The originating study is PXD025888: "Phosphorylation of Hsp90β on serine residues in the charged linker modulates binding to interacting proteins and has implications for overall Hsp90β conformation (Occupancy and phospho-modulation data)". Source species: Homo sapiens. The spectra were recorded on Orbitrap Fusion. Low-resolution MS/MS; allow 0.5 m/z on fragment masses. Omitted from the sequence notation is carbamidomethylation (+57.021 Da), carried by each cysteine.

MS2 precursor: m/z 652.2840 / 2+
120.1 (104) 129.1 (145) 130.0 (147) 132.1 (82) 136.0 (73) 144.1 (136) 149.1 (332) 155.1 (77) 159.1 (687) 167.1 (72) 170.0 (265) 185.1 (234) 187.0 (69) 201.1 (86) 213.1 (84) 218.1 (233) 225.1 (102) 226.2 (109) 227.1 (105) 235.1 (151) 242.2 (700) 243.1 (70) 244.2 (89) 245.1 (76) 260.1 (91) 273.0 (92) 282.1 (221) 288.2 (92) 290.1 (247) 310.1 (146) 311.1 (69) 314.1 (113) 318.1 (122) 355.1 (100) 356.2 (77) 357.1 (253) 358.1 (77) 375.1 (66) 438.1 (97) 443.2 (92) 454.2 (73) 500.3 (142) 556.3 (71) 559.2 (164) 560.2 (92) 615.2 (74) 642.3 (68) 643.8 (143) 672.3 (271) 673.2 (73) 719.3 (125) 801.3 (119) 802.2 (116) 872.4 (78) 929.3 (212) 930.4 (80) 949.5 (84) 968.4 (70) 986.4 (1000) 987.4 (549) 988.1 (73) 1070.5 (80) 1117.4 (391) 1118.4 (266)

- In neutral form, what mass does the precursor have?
  1302.553 Da; that is (m/z − 1.00728) times 2.

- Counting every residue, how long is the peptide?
  Residues: 12.

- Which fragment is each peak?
    185.1 y1+
  242.2 y2+
  672.3 y6+
  801.3 y7+
  872.4 y8+
  986.4 y10+
  1117.4 y11+
  318.1 b2+
  375.1 b3+
  167.1 y1-H2O+
  225.1 y2-NH3+
  454.2 y4-H2O+
  968.4 y10-H2O+
  615.2 b6-NH3+
  290.1 a2+
  357.1 y3+ or b3-H2O+
  559.2 y5+ or y11++
  929.3 y9+ or b9-H2O+
  673.2 y6+ 13C
  987.4 y10+ 13C
  1118.4 y11+ 13C

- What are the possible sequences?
  WMGGAELSDDGR[Label:13C(6)15N(4)] (0.99)